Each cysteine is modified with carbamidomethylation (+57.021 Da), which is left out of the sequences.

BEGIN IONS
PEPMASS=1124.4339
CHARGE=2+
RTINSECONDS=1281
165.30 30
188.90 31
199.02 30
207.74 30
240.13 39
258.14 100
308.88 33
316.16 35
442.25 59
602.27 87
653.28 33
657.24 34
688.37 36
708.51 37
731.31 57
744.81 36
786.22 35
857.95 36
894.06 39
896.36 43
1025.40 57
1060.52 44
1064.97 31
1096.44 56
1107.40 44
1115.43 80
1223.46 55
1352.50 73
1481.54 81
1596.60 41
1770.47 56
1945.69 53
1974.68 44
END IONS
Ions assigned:
y2-NH3: 258.14
b5: 602.27
y5: 653.28
b6: 731.31
y7: 896.36
y8: 1025.40
y9: 1096.44
parent-H2O^2+: 1115.43
b10: 1223.46
b11: 1352.50
b12: 1481.54
Candidate: LCRGDECTCAEENCSMQK (90%)
PTMs: only the fixed ones
Elemental formula: C83H138N28O35S5
Mass error: +2.2 ppm
Cleavages seen: 7 of 17
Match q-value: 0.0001
Precursor neutral mass: 2246.853 Da
Order taken from the database: L1-D5, C7-C9, C14-K18

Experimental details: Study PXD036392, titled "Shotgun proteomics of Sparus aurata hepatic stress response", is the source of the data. The analysed material came from Sparus aurata. The sample: material: liver; trial: net handling; time: 45 days. The peptides result from digestion with trypsin. The spectra were recorded on Q Exactive.